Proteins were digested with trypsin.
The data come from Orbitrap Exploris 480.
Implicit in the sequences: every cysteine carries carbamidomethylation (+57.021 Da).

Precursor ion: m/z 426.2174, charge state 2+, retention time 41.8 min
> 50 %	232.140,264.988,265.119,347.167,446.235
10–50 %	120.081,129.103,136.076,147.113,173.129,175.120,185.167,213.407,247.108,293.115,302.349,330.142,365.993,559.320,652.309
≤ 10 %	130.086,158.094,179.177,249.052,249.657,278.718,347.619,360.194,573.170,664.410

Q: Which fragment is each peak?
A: 175.120 [y1], 232.140 [y2], 347.167 [y3], 446.235 [y4], 559.320 [y5], 293.115 [b2], 158.094 [y1-NH3], 330.142 [y3-NH3], 265.119 [a2], 136.076 [immonium Y]

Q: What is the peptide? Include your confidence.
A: {"EYIVN[+0.9840]GR": "99%"}

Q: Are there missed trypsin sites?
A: No.

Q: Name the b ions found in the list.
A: b2.

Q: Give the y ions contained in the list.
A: y1, y2, y3, y4 and y5.

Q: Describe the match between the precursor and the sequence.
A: Theory gives m/z 426.2165; the error is then +2.1 ppm.